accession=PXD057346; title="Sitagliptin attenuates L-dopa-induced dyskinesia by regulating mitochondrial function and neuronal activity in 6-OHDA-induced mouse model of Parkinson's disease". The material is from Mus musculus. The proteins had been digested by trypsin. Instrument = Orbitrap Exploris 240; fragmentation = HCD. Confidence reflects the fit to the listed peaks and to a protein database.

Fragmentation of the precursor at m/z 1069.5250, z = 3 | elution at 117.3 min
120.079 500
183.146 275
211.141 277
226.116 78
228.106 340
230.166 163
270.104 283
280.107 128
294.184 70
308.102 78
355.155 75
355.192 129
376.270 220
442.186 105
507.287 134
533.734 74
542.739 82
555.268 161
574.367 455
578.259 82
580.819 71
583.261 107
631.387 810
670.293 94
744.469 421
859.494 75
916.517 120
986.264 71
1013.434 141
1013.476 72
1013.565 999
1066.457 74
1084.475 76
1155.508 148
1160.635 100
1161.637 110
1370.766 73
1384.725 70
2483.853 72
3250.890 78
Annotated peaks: 1013.565 [y8] | 631.387 [y4] | 120.079 [F immonium] | 574.367 [y3] | 744.469 [y5] | 270.104 [internal-PGD] | 211.141 [internal-PL] | 183.146 [internal-PL-CO] | 376.270 [y1] | 230.166 [whole tag] | 555.268 [b5] | 1155.508 [b12] | 1013.434 [b10] | 507.287 [y8 2+] | 280.107 [internal-C[Carbamidomethyl]F-CO] | 916.517 [y7] | 1161.637 [y9 13C] | 583.261 [internal-PQELD] | 442.186 [b4] | 1160.635 [y9] | 670.293 [b6] | 308.102 [internal-C[Carbamidomethyl]F] | 226.116 [internal-PQ] | 1084.475 [b11] | 859.494 [y6] | 355.155 [internal-PQE] | 1066.457 [b11-H2O] | 1370.766 [y11] | 580.819 [y9 2+]
Peptide candidates:
#1 SPQELDQGTGAALC[Carbamidomethyl]FFNPLFPGDLGPTK[TMT6plex] 0.99
Mods: carbamidomethylation on C14 and a TMT 6/10/11-plex tag on K28
Theoretical neutral mass: 3205.5957 Da
Precursor error: -13.3 ppm
Intensity explained: 85%
Bonds covered: 15 of 27
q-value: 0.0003
From protein: Ras and Rab interactor 1 (Rin1, Q921Q7)
Protein's organism: Mus musculus
Order not fixed by the main ion series: S1-E4, Q7-G10, L13-N17, P18-L19, P26-T27